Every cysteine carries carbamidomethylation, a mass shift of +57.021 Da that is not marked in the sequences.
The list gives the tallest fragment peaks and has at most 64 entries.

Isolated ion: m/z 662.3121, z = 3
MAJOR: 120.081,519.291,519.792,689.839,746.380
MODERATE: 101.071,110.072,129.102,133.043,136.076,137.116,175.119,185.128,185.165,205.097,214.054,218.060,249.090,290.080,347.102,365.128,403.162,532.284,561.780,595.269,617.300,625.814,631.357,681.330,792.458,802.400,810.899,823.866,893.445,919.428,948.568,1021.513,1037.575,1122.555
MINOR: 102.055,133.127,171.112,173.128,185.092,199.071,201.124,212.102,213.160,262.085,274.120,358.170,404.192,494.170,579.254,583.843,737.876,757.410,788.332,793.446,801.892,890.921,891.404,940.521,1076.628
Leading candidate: FGCELGAQTQFDVKNDR
Estimated probability: 99%
Formula: C84H129N25O29S | Theoretical neutral mass: 1983.9109 Da | Mass error: +1.8 ppm | Share of listed intensity explained: 56% | Bond coverage: 14 of 16 | Species: Homo sapiens | Residues whose order the peaks leave open: G6-A7, N15-D16
Identified fragments: 120.081 [immonium F], 689.839 [y12^2], 746.380 [y6], 133.043 [immonium C(cam)], 893.445 [y7], 1122.555 [y9], 365.128 [b3], 631.357 [y5], 175.119 [y1], 101.071 [immonium Q], 919.428 [y16^2], 290.080 [internal CE], 205.097 [b2], 403.162 [internal CEL], 1021.513 [y8], 810.899 [y14^2], 532.284 [y4], 561.780 [y9^2], 617.300 [y10-17^2], 347.102 [internal GCE], 625.814 [y10^2], 681.330 [y12-17^2], 218.060 [internal GC], 494.170 [b4], 404.192 [y3], 890.921 [y15^2], 262.085 [internal CE-28], 801.892 [y14-18^2], 358.170 [internal QTQ], 171.112 [internal LG], 102.055 [immonium E]

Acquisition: Species of origin: Homo sapiens. Experimental condition: extract: whole proteome; method: triplex SILAC (light/medium/heavy), basic reversed-phase fractionation, Q Exactive; silac mix: light DMSO, medium lenalidomide 1 uM, heavy lenalidomide 10 uM; fraction: 02. Peptides were fragmented with HCD.